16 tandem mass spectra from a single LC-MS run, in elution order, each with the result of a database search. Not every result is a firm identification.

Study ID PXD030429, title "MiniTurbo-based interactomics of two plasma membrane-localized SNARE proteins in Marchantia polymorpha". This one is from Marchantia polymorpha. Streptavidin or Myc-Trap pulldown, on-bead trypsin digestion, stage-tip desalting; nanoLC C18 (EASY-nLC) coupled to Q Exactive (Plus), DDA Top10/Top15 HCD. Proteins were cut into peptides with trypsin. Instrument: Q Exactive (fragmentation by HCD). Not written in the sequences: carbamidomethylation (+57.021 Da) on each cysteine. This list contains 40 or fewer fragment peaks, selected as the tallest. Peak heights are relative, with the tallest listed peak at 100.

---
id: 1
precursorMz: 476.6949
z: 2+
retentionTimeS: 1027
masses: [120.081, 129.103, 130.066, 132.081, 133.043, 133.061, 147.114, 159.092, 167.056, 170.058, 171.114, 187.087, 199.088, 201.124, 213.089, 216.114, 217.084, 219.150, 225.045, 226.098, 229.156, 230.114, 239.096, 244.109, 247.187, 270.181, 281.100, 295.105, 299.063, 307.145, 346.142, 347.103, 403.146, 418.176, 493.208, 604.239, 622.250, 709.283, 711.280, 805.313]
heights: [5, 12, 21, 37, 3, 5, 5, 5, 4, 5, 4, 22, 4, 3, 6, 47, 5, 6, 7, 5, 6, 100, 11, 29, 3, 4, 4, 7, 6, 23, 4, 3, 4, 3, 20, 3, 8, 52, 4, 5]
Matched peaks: y1-H2O 129.103, Imm-C(cam) 133.043, y1 147.114, Imm-W 159.092, a2 216.114, b2-H2O 226.098, b2 244.109, y2 307.145, y6-H2O^2+ 346.142, int GEC 347.103, int SEGE 403.146, y3-H2O 418.176, y4 493.208, y5-H2O 604.239, y5 622.250, y6 709.283
Likeliest peptide: GWSEGECK 0.99
Mass error: -0.4 ppm; Backbone bonds with an ion: 5 of 7; Termini: one end was not made by the enzyme; Residues the ladder does not order: G1-W2, G5-E6

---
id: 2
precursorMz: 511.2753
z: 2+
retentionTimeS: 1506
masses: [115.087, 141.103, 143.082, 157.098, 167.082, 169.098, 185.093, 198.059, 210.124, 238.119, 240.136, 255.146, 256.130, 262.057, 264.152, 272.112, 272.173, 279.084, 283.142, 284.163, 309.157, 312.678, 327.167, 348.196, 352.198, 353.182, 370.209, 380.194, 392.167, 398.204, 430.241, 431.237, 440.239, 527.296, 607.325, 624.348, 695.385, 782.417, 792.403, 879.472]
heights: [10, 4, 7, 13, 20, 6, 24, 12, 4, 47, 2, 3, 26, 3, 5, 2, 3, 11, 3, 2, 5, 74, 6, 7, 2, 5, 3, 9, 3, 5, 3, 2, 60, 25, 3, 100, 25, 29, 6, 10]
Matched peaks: a2 115.087, int AP-CO 141.103, b2 143.082, int PS-CO 157.098, int PS-H2O 167.082, int AP 169.098, int PS 185.093, int APS-H2O 238.119, b3 240.136, y2-NH3 255.146, int APS 256.130, y5^2+ 264.152, y2 272.173, b4-H2O 309.157, y6^2+ 312.678, b4 327.167, y7^2+ 348.196, int PSAP 353.182, a5 370.209, b5-H2O 380.194, b5 398.204, y4 430.241, y9-H2O^2+ 431.237, y9^2+ 440.239, y5 527.296, y6-NH3 607.325, y6 624.348, y7 695.385, y8 782.417, y9 879.472
Likeliest peptide: AAPSAPPSAPR 0.99
Mass error: +0.8 ppm; Backbone bonds with an ion: 7 of 10; Taxon: Marchantia polymorpha; Termini: one end was not made by the enzyme; Residues the ladder does not order: S8-A9, P10-R11

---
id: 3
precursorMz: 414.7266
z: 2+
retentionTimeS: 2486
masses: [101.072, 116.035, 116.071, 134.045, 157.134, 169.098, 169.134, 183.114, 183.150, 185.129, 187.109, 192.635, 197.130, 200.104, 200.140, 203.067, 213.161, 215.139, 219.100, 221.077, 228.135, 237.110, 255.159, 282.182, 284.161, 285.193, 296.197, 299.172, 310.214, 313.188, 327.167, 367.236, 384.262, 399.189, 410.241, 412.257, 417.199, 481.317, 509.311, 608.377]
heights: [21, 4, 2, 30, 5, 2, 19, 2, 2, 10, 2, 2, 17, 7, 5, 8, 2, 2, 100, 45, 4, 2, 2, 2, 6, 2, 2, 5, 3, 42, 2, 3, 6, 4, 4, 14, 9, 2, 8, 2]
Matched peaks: Imm-Q 101.072, y1-H2O 116.035, y1 134.045, a2 157.134, int VS-H2O 169.098, int VP-CO 169.134, b2 185.129, int VS 187.109, int VP 197.130, int AQ 200.104, int QV-CO 200.140, y2-H2O 203.067, y2 221.077, int QV 228.135, int PVS 284.161, a3 285.193, int VPV 296.197, int AQV 299.172, b3 313.188, a4 384.262, y4-H2O 399.189, b4 412.257, y4 417.199, a5 481.317, b5 509.311, b6 608.377
Likeliest peptide: IAQVPVSD 0.99
Mass error: -0.3 ppm; Backbone bonds with an ion: 6 of 7; Taxon: Marchantia polymorpha; Termini: one end was not made by the enzyme; Residues the ladder does not order: I1-A2

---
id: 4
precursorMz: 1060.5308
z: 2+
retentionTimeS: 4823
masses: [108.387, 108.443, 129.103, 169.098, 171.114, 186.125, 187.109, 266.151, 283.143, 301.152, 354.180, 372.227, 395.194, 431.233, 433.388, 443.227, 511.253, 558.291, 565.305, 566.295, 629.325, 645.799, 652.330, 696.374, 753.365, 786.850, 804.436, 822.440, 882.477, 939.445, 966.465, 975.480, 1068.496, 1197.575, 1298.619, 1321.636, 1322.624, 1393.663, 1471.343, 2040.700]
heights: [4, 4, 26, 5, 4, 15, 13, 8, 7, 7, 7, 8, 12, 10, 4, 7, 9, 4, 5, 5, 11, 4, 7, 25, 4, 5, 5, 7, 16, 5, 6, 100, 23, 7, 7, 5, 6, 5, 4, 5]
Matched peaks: y2-H2O 169.098, b2 171.114, int GK 186.125, y2 187.109, int APP 266.151, int DGK 301.152, y4 372.227, int PPAE 395.194, int PGVAAD 511.253, y6 558.291, b6 565.305, y7 629.325, b9-H2O 804.436, b9 822.440, y10 882.477, y21-H2O^2+ 966.465, y21^2+ 975.480, y13 1197.575, y14 1298.619
Likeliest peptide: VAPPAEGSITGEEPGVAADGKPA 0.90
Mass error: +1.8 ppm; Backbone bonds with an ion: 9 of 22; Termini: one end was not made by the enzyme; Residues the ladder does not order: V1-A2, P3-E6, G7-I9, G11-E13, P14-V16, A18-D19, G20-K21, P22-A23

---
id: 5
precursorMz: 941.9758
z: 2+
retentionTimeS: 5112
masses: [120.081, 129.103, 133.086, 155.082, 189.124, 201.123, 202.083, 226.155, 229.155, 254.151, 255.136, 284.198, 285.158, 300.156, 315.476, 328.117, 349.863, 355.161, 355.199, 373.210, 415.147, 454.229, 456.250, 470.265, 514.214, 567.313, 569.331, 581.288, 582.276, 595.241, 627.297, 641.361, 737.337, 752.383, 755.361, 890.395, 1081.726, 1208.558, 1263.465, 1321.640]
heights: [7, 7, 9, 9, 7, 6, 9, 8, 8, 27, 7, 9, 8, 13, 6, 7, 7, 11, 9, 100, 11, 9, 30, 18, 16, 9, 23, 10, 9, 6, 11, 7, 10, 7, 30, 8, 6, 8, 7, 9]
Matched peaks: y2 189.124, b4 415.147, b5 514.214, b6 627.297, b7-H2O 737.337, b7 755.361, b11 1208.558, b12 1321.640
Likeliest peptide: SPDDVLQPEQVIGQTSVA 0.90
Mass error: +2.7 ppm; Backbone bonds with an ion: 7 of 17; Termini: one end was not made by the enzyme; Residues the ladder does not order: S1-D4, P8-V11, G13-S16, V17-A18

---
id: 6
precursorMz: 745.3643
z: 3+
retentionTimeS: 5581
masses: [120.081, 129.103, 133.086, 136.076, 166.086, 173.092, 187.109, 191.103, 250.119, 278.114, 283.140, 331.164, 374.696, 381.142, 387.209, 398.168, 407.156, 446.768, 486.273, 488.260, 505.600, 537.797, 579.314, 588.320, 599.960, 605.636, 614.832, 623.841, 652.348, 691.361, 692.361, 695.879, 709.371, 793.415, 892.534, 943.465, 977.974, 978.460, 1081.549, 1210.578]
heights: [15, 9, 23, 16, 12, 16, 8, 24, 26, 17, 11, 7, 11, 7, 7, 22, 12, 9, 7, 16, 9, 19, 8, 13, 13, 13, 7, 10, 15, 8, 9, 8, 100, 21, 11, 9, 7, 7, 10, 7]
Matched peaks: y2-H2O 173.092, y2 191.103, int NPA 283.140, y4-H2O 331.164, b8^2+ 374.696, int PAND 398.168, b10^2+ 488.260, b11^2+ 537.797, b12-H2O^2+ 579.314, b12^2+ 588.320, b13-H2O^2+ 614.832, b13^2+ 623.841, b14^2+ 652.348, b15^2+ 709.371, b17^2+ 793.415, b20^2+ 943.465, b21-H2O^2+ 977.974, b21-NH3^2+ 978.460
Likeliest peptide: SRPAAGAHINVTAGNPANDASATA 0.90
Mass error: -5.6 ppm; Backbone bonds with an ion: 10 of 23; Termini: one end was not made by the enzyme; Residues the ladder does not order: S1-H8, I9-N10, P16-A17, N18-A20, S21-A22, T23-A24

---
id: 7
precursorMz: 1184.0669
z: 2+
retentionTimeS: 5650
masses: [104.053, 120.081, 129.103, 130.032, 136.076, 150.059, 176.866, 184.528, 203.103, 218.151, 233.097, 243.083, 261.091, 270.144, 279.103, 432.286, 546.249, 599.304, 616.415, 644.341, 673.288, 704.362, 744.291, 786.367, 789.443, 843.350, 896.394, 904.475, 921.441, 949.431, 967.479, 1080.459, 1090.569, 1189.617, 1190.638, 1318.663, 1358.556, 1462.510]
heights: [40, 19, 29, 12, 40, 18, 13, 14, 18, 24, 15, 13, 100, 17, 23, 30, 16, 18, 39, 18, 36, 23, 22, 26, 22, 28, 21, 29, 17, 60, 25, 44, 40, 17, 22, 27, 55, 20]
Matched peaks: Imm-F 120.081, y1-H2O 129.103, y2 218.151, y4 432.286, y8 789.443, y9 904.475, y11 1090.569, y13 1318.663
Likeliest peptide: FTANPEDCIEVSVDGSNVTIAK as its M+1 isotope 0.90
Backbone bonds with an ion: 6 of 21; Taxon: Marchantia polymorpha; Residues the ladder does not order: F1-I9, E10-V11, S12-V13, G15-V18, T19-I20, A21-K22

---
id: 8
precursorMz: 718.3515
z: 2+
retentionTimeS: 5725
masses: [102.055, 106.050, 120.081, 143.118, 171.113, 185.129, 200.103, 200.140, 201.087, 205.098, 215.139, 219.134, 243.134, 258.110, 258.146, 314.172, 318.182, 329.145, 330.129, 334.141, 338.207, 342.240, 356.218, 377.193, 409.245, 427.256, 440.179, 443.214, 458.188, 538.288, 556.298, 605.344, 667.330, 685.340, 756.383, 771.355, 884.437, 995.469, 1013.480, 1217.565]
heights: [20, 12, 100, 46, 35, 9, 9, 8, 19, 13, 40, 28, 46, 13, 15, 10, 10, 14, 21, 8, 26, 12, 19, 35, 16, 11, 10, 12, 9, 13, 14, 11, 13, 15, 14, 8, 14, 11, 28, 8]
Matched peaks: a1 102.055, y1 106.050, Imm-F 120.081, int GL-CO 143.118, int GL 171.113, int LA 185.129, int AQ 200.103, int AE 201.087, int FG 205.098, a2 215.139, y2 219.134, b2 243.134, int QE 258.110, y3-H2O 258.146, int LAE 314.172, int FGL 318.182, int EAQ 329.145, int AEE 330.129, int EFG 334.141, b3-H2O 338.207, b3 356.218, b4-H2O 409.245, b4 427.256, int LAEE 443.214, int EEAQ 458.188, b5-H2O 538.288, b5 556.298, b6-H2O 667.330, b6 685.340, b7 756.383, b8 884.437, b9-H2O 995.469, b9 1013.480, b11 1217.565
Likeliest peptide: ELLAEEAQEFGLS 0.99
Mass error: +0.4 ppm; Backbone bonds with an ion: 10 of 12; Taxon: Marchantia polymorpha; Termini: one end was not made by the enzyme; Residues the ladder does not order: E1-L2, F10-G11

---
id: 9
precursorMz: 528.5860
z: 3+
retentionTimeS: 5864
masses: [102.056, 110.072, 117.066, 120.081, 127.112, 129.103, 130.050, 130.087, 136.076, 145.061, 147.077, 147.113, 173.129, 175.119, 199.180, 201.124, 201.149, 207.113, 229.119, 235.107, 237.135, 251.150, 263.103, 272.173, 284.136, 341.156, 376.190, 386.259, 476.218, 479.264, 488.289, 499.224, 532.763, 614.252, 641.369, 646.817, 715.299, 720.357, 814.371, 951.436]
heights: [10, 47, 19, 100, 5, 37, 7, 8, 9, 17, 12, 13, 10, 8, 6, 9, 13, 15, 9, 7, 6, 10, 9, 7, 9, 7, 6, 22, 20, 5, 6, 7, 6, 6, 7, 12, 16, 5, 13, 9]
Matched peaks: Imm-H 110.072, a2 117.066, Imm-F 120.081, y1-NH3 130.050, b2 145.061, y1 147.077, int VT-CO 173.129, int VT 201.124, int SF-CO 207.113, int DI 229.119, int SF 235.107, int HV 237.135, int IH 251.150, int FD 263.103, y2 284.136, y3 341.156, int FDI 376.190, y9^2+ 476.218, int DIIH 479.264, y5 499.224, y10^2+ 532.763, y6 614.252, y12^2+ 646.817, y7 715.299, y13^2+ 720.357, y8 814.371, y9 951.436
Likeliest peptide: GSFDIIHVTDSAGHQ 0.99
Mass error: -0.9 ppm; Backbone bonds with an ion: 11 of 14; Taxon: Marchantia polymorpha; Termini: one end was not made by the enzyme; Residues the ladder does not order: G1-S2, D4-I5, S11-A12

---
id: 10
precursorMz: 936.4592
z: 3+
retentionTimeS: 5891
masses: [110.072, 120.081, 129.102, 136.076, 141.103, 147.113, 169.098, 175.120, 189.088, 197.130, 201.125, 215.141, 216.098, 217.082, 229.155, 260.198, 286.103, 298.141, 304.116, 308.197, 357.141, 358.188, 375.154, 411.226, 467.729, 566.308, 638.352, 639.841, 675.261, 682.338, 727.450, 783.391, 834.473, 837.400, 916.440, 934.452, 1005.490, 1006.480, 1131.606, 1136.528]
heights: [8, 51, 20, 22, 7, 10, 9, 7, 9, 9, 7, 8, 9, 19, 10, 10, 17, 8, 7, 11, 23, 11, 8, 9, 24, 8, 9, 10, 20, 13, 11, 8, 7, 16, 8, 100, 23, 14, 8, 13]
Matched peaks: Imm-F 120.081, y1-H2O 129.102, Imm-Y 136.076, int AP-CO 141.103, y1 147.113, int AP 169.098, a2 189.088, int PV 197.130, int IT 215.141, b2 217.082, y2 260.198, b3-H2O 286.103, b3 304.116, int PPI 308.197, b4-H2O 357.141, b4 375.154, int PVVD 411.226, y8^2+ 467.729, int PPSYDD 675.261, b7 682.338, b8 783.391, y7 837.400, y8-H2O 916.440, y8 934.452, y9 1005.490, y10 1136.528
Likeliest peptide: SESAPPITAGTPVVDTFMAPPSYDDIK as its M+1 isotope 0.90
Backbone bonds with an ion: 11 of 26; Residues the ladder does not order: S1-E2, P5-I7, A9-F17, P21-D25

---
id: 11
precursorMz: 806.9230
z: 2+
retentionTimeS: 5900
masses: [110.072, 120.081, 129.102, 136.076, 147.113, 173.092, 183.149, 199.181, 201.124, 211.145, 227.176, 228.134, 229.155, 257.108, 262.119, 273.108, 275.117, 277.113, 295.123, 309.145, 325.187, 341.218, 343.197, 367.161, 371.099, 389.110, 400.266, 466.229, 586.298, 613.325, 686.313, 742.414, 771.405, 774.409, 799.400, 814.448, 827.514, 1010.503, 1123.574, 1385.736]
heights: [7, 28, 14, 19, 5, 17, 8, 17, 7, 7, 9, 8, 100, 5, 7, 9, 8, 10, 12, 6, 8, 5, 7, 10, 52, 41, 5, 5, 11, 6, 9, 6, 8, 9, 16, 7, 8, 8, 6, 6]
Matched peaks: Imm-F 120.081, Imm-Y 136.076, a2 183.149, b2 211.145, int GGI 228.134, y2 229.155, y3-H2O 325.187, y3 343.197, int PPGD 367.161, int PPGDV 466.229, int PGGIFN 586.298, a8 771.405, b8 799.400, y8 814.448, b11 1010.503, b12 1123.574
Likeliest peptide: LPPGDVGYPGGIFNPL 0.90
Mass error: +1.1 ppm; Backbone bonds with an ion: 6 of 15; Taxon: Marchantia polymorpha; Termini: one end was not made by the enzyme; Residues the ladder does not order: L1-P2, P3-Y8, P9-G11, P15-L16

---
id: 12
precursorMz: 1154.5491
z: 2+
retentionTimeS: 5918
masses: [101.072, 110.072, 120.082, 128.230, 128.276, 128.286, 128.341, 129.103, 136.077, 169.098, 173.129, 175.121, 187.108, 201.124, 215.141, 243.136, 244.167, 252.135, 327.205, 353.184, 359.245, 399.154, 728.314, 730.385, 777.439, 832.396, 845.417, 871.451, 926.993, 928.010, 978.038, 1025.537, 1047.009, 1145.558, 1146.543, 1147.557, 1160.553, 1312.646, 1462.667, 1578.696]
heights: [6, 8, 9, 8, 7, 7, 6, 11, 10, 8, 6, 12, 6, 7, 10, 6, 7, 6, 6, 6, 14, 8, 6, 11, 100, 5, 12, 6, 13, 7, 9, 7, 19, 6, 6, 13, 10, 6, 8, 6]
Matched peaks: Imm-Q 101.072, Imm-Y 136.077, y1 175.121, a2 187.108, y3 359.245, y6 730.385, y7 845.417, y18^2+ 1047.009, parent-NH3^2+ 1145.558, b10 1147.557, y10 1160.553, b13 1462.667
Likeliest peptide: VDRWAALGYDISDDQQDIAR as its M+1 isotope 0.85
Backbone bonds with an ion: 6 of 19; Residues the ladder does not order: V1-D2, R3-D10, I11-D13, Q15-D17, I18-A19

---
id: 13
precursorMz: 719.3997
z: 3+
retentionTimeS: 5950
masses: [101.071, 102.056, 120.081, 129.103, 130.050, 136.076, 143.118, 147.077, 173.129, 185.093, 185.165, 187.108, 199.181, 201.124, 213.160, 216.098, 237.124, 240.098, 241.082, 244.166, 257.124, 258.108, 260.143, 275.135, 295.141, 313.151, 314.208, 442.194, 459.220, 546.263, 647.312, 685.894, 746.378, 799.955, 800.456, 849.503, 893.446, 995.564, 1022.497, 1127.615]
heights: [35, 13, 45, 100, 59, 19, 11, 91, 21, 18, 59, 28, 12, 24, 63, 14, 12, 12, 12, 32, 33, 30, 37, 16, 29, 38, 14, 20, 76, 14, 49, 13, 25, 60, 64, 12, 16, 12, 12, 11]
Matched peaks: Imm-Q 101.071, Imm-F 120.081, y1-NH3 130.050, y1 147.077, int VT-CO 173.129, int PS 185.093, a2 185.165, int VT 201.124, b2 213.160, int SQ 216.098, y2-H2O 257.124, y2-NH3 258.108, int MK 260.143, y2 275.135, int PSQ-H2O 295.141, int PSQ 313.151, y4-NH3 442.194, y4 459.220, b13^2+ 685.894, b15^2+ 799.955, b15^2+ isotope 800.456
Likeliest peptide: VLMKPGKPVTFATIDVPSQQ 0.90
Mass error: +2.9 ppm; Backbone bonds with an ion: 6 of 19; Termini: one end was not made by the enzyme; Residues the ladder does not order: V1-L2, M3-T13, I14-D15, P17-S18

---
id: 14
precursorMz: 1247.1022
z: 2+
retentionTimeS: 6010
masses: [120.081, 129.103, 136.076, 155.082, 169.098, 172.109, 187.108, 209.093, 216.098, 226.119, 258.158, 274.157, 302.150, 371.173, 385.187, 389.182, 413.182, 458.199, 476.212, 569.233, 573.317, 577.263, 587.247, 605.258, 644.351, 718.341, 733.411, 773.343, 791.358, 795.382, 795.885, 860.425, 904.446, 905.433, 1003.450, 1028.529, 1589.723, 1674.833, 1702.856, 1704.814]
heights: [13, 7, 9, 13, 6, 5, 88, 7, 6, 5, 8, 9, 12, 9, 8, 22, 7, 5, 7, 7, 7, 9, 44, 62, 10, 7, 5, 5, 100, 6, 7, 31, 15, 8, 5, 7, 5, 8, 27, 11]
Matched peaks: Imm-F 120.081, int PG 155.082, y2-H2O 169.098, y2 187.108, int PAG 226.119, b2 258.158, int PGF 302.150, int PGFS 389.182, int PGFSS 476.212, b5 573.317, int PGFSSE 605.258, b6 644.351, y8-H2O 773.343, y8 791.358, b15^2+ 795.382, b15^2+ isotope 795.885, b8 860.425, y9 904.446, b10 1028.529, b16 1702.856
Likeliest peptide: RTPFAASEPAGFDELLPGFSSEPA 0.90
Mass error: +1.6 ppm; Backbone bonds with an ion: 8 of 23; Taxon: Marchantia polymorpha; Termini: one end was not made by the enzyme; Residues the ladder does not order: R1-T2, P3-A5, S7-E8, P9-A10, G11-L15, P17-E22, P23-A24

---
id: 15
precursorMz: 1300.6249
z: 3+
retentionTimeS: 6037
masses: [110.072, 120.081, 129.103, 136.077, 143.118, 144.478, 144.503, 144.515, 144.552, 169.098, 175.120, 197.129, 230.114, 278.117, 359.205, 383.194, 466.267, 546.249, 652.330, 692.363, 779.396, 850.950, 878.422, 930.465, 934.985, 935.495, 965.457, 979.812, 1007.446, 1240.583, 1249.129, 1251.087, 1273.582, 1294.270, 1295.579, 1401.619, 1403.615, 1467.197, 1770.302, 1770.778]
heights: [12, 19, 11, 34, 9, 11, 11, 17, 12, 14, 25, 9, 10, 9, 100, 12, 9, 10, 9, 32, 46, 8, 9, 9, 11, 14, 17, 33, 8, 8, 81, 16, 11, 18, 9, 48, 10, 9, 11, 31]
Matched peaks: Imm-F 120.081, Imm-Y 136.077, y1 175.120, int VP 197.129, y3 359.205, b14^2+ 779.396, b22-NH3^2+ 1240.583, b22^2+ 1249.129, parent-NH3^3+ 1294.270, y13 1401.619, b32^2+ 1770.302
Likeliest peptide: RPTNNPRPSVPPEDYLSSLFNDPSPNSQSTEDPSR as its M+2 isotope 0.60

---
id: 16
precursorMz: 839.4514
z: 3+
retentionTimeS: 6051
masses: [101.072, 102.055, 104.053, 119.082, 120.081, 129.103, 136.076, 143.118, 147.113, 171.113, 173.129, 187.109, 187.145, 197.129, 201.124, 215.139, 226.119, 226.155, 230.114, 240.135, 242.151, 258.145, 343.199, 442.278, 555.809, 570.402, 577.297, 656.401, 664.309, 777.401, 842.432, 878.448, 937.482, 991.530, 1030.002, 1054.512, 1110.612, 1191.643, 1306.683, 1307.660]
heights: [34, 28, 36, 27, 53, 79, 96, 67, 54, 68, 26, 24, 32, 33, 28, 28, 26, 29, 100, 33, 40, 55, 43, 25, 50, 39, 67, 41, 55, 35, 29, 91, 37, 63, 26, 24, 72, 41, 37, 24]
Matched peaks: Imm-Q 101.072, Imm-E 102.055, Imm-M 104.053, y1-H2O 129.103, Imm-Y 136.076, y1 147.113, y3^2+ 173.129, y5 570.402, b12 1054.512
Likeliest peptide: GSGDPTKGGSPLYMLQQEVPKVVK as its M+1 isotope 0.55